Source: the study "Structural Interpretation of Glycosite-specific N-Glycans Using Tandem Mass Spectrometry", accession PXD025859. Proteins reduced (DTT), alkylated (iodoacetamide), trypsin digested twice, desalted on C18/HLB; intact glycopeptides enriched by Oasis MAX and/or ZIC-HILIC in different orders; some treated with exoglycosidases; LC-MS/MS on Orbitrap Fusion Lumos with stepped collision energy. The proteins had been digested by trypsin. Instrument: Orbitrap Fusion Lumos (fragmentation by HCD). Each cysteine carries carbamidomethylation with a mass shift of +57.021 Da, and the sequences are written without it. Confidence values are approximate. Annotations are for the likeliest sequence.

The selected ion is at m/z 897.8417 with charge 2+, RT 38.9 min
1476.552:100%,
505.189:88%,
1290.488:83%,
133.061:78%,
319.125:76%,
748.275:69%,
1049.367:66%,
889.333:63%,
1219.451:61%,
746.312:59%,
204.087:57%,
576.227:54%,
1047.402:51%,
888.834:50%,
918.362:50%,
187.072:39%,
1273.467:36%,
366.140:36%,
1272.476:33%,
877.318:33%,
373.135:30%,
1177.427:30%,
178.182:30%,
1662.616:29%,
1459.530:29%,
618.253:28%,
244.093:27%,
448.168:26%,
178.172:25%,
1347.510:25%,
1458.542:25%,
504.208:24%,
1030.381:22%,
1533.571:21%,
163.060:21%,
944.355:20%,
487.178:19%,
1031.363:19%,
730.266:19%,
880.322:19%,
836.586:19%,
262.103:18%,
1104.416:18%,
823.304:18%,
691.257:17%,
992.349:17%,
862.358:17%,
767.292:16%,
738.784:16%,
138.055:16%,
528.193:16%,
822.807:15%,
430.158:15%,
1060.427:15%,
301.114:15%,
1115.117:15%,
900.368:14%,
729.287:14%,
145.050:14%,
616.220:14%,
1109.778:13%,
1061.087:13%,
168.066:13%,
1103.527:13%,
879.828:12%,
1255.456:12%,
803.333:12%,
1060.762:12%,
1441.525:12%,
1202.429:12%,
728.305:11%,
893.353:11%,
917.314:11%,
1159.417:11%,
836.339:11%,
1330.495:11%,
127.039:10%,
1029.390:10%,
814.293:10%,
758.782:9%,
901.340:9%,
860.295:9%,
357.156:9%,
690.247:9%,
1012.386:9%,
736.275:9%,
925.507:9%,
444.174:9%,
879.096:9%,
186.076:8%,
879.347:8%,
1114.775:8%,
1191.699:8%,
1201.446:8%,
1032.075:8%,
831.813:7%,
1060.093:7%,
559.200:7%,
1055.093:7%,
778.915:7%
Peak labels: y1 = 133.061; y2 = 262.103; y3 = 319.125; y4 = 448.168; y5 = 505.189; y6 = 576.227; y7 = 691.257; y8 = 748.275; y9 = 877.318; y10 = 992.349; y11 = 1049.367; y12 = 1177.427; b4 = 504.208; b5 = 618.253; b6 = 746.312; b7 = 803.333; b8 = 918.362; b9 = 1047.402; b10 = 1104.416; b11 = 1219.451; b12 = 1290.488; b13 = 1347.510; b14 = 1476.552; b15 = 1533.571; b16 = 1662.616; y2-H2O = 244.093; y3-H2O = 301.114; y4-H2O = 430.158; y5-H2O = 487.178; y6-NH3 = 559.200; y8-H2O = 730.266; y9-NH3 = 860.295; y11-H2O = 1031.363; y12-H2O = 1159.417; b3-H2O = 357.156; b6-H2O = 728.305; b6-NH3 = 729.287; b8-NH3 = 901.340; b9-H2O = 1029.390; b9-NH3 = 1030.381; b11-H2O = 1201.446; b11-NH3 = 1202.429; b12-H2O = 1272.476; b12-NH3 = 1273.467; b13-NH3 = 1330.495; b14-H2O = 1458.542; b14-NH3 = 1459.530; parent-H2O++ = 888.834; parent-NH3++ = 889.333; EG internal = 187.072; EGDA internal = 373.135
Putative peptide: WTSENQGDEGDAGEGEN, confident
Elemental formula: C70H99N21O35
Theoretical neutral mass: 1793.6612 Da
Explained intensity: 71%
Cleavages seen: 13 of 16
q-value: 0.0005
Residues the ladder does not order: W1-E4